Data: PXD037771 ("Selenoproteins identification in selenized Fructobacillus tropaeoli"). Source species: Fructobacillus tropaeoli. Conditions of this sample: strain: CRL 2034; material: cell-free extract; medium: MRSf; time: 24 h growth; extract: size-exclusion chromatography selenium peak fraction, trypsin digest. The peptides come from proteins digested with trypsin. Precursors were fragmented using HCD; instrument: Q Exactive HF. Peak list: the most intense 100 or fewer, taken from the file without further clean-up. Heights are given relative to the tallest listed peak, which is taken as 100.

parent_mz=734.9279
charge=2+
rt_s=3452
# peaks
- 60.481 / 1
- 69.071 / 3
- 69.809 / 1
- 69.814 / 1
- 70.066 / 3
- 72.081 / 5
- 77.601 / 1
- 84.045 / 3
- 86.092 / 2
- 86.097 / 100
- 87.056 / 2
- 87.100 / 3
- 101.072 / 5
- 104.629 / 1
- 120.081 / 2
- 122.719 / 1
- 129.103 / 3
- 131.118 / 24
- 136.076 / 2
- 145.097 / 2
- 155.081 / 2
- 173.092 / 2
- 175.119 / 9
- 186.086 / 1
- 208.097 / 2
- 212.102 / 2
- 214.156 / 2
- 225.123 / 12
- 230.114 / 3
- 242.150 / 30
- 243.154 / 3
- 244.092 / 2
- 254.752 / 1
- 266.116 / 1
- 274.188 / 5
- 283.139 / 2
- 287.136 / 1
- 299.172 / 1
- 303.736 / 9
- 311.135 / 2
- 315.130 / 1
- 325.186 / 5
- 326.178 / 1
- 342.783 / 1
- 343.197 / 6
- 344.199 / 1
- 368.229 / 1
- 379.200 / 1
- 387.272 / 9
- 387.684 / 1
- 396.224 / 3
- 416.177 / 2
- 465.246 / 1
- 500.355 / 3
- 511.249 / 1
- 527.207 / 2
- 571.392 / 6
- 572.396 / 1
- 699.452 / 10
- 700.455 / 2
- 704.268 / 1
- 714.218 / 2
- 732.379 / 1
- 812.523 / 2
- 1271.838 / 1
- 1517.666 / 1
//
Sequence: IQTANEIQALLVR (prob. 0.99)
Calculated mass: 1467.8409 Da
Mass error: +0.2 ppm
Backbone bonds with an ion: 8 of 12
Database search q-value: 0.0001
Precursor neutral mass: 1467.841 Da
Peak assignments: immonium V at 72.081 | immonium E-H2O at 84.045 | immonium L/I at 86.097 | immonium N at 87.056 | immonium L/I iso1 at 87.100 | immonium Q at 101.072 | internal-TA-CO at 145.097 | internal-TA-H2O at 155.081 | internal-TA at 173.092 | y1+ at 175.119 | internal-AN at 186.086 | internal-QT-H2O at 212.102 | a2+ at 214.156 | b2-NH3+ at 225.123 | internal-QT at 230.114 | b2+ at 242.150 | b2+ iso1 at 243.154 | internal-NE at 244.092 | y2+ at 274.188 | internal-TAN at 287.136 | internal-ANE at 315.130 | b3-H2O+ at 325.186 | b3+ at 343.197 | b3+ iso1 at 344.199 | y3+ at 387.272 | b4-H2O+ at 396.224 | internal-TANE at 416.177 | y4+ at 500.355 | b5-NH3+ at 511.249 | y5+ at 571.392 | y5+ iso1 at 572.396 | y6+ at 699.452 | y6+ iso1 at 700.455